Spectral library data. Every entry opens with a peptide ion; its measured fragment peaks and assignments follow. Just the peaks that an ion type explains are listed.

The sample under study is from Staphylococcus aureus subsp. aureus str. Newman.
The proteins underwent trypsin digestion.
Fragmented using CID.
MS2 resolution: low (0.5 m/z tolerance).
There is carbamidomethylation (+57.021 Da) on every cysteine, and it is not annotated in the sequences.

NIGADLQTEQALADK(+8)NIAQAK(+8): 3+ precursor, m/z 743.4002
(705.53, 5) [y20 3+],(708.58, 2) [y13 2+],(758.97, 4) [y14 2+],
(822.99, 3) [y15 2+],(879.50, 3) [y16 2+],(936.95, 11) [y17 2+],
(972.67, 6) [y18 2+],(991.96, 2) [y19-H2O 2+],(1000.97, 100) [y19 2+]
Conf.: 99%

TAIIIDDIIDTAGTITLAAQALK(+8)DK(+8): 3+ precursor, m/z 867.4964
(286.23, 3) [b3],(371.30, 3) [a4],(399.33, 3) [b4],
(512.34, 3) [b5],(673.54, 4) [y13 2+],(709.14, 2) [y14 2+],
(734.94, 2) [y21 3+],(759.55, 5) [y15 2+],(810.29, 12) [y23 3+],
(817.08, 14) [y16 2+],(855.58, 2) [b8],(873.60, 3) [y17 2+],
(930.05, 5) [y18 2+],(987.52, 8) [y19 2+],(1036.28, 3) [y20-H2O 2+],
(1045.27, 74) [y20 2+],(1092.71, 3) [y21-H2O 2+],(1101.83, 100) [y21 2+],
(1158.38, 60) [y22 2+],(1214.97, 8) [y23 2+ or b24-H2O 2+]
Conf.: 99%